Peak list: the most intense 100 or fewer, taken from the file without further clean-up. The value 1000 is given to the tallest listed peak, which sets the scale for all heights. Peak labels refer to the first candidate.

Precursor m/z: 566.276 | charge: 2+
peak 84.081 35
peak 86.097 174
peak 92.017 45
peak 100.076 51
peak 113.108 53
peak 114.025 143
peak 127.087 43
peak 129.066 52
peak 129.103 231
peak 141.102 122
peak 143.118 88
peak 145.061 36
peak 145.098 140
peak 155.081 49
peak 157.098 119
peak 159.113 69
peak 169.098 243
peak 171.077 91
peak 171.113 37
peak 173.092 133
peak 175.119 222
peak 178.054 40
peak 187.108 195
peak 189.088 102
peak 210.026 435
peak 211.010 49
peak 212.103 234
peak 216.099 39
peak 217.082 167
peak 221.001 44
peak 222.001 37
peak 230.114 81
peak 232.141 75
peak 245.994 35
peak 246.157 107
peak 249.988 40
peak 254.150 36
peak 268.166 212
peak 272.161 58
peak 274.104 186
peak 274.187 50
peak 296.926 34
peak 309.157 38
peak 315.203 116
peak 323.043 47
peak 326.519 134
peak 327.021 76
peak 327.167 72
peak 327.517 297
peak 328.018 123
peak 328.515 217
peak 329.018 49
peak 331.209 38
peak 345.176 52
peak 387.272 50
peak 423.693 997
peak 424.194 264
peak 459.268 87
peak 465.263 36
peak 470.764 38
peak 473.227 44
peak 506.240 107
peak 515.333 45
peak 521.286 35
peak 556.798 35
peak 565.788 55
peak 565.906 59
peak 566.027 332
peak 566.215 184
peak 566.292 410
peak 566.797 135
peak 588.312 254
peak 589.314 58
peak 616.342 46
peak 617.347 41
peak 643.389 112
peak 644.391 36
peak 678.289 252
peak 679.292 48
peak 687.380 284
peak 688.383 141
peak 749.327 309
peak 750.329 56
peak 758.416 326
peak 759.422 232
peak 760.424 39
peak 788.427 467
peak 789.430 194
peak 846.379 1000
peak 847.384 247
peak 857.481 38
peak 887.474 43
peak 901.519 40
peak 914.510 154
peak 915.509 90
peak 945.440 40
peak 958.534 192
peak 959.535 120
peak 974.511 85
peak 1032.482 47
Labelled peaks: y1 (175.119) | y2 (246.157) | y4 (506.240) | y6 (678.289) | y7 (749.327) | y8 (846.379) | y8^2+ (423.693) | y9 (945.440) | y9^2+ (473.227) | y10 (1032.482) | b2 (187.108) | b2-18 (169.098) | b3-18 (268.166) | a2 (159.113) | y8^2+ M+1 (424.194) | y6 M+1 (679.292) | y7 M+1 (750.329) | y8 M+1 (847.384)
Peptide call: VSVPAGDMEAR
Conf.: high, 99%
Alternatives: none found
PTMs: none
Molecular formula: C46H78N14O17S
Explained intensity: 33%
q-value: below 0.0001
Precursor neutral mass: 1130.537 Da
Order not fixed by the main ion series: G6-D7, M8-E9

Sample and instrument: The peptides result from digestion with trypsin. Instrument | Q Exactive.